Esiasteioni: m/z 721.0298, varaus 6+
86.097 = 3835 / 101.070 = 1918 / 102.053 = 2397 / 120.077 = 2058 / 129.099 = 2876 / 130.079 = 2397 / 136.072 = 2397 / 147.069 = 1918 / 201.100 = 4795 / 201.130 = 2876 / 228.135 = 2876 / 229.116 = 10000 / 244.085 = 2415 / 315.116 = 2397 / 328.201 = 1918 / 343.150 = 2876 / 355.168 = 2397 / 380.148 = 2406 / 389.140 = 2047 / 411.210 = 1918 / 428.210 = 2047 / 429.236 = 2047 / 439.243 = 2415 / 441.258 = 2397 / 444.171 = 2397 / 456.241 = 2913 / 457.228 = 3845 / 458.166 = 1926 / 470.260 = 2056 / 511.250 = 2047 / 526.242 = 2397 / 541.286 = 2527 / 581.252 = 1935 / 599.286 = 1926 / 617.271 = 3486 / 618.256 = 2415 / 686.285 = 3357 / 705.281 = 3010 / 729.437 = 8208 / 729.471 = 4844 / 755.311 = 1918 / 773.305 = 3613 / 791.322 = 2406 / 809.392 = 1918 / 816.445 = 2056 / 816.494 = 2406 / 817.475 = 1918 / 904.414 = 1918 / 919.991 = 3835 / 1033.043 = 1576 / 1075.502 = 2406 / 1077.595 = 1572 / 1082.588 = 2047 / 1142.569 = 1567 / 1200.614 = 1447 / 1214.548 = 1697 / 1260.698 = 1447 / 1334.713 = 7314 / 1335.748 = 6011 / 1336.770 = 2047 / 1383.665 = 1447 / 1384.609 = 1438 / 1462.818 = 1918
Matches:
1. VEVEC(+57.02)SSLQEAVQAAEAGADLVLLDNFKPEELHPTATVLK (confidence 0.90)
Modified residues: carbamidomethylation on C5
Elemental formula: C189H306N48O65S
Calculated mass: 4320.1835 Da
Share of listed intensity explained: 40%
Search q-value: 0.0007
Source protein: Nicotinate-nucleotide pyrophosphorylase [carboxylating] (QPRT, Q15274)
Precursor neutral mass: 4320.135 Da
Order not fixed by the main ion series: V1-E2, V3-E4, Q9-A17, G18-L21, V22-L24, D25-F27, P29-H33, P34-K40
Assigned peaks:
imm. L/I: 86.097
imm. Q: 101.070
b2: 229.116
int QEAV: 428.210
a4: 429.236
int LLDN: 456.241
b4: 457.228
int PTATV: 470.260
b5: 617.271
b6-H2O: 686.285
y7: 729.437
b7-H2O: 773.305
b7: 791.322
b8: 904.414
y16++: 919.991
y19++: 1082.588
b11-H2O: 1214.548
y23++: 1260.698
y12: 1334.713
y13: 1462.818

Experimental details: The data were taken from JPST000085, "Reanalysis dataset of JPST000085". The origin of the sample is Homo sapiens. Sample details: strain: 585A1 induced pluripotent stem cell line; material: cells. enzyme=trypsin. The peptides were measured on TripleTOF 5600.